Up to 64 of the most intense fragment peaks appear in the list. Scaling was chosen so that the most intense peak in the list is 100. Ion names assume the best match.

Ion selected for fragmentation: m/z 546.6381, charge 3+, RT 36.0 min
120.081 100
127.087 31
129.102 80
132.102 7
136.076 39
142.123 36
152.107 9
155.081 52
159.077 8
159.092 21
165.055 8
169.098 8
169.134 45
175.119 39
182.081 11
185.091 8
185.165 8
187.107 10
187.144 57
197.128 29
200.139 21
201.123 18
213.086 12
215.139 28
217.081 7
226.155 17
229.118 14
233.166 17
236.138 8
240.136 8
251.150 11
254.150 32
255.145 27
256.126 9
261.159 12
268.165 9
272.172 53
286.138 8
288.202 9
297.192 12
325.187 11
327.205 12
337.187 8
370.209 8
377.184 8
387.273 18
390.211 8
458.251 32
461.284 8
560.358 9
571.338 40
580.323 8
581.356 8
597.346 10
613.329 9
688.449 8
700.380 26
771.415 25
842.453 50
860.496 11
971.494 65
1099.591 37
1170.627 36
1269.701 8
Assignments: 175.119 = y1, 272.172 = y2, 458.251 = y3, 571.338 = y4, 700.380 = y5, 771.415 = y6, 842.453 = y7, 971.494 = y8, 1099.591 = y9, 1170.627 = y10, 1269.701 = y11, 215.139 = b2, 255.145 = y2-NH3, 197.128 = b2-H2O, 254.150 = b3-H2O, 187.144 = a2, 127.087 = int(GP-CO), 155.081 = int(GP), 159.077 = int(TG), 200.139 = int(AK), 268.165 = int(PVA), 325.187 = int(GPVA), 159.092 = imm W
Call: ITGPVAKEAAELWPR
Conf.: very strong, 99%
Lower-ranked matches: none
Modifications: none | Chemical formula: C75H120N20O21 | Precursor mass error: -0.7 ppm | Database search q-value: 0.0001 | Peptide ends: one end was not made by the enzyme

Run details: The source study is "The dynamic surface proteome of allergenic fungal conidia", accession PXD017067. Conditions of this sample: organism: Alternaria alternata; material: resting conidia. The protease here was trypsin. Spectra from Q Exactive.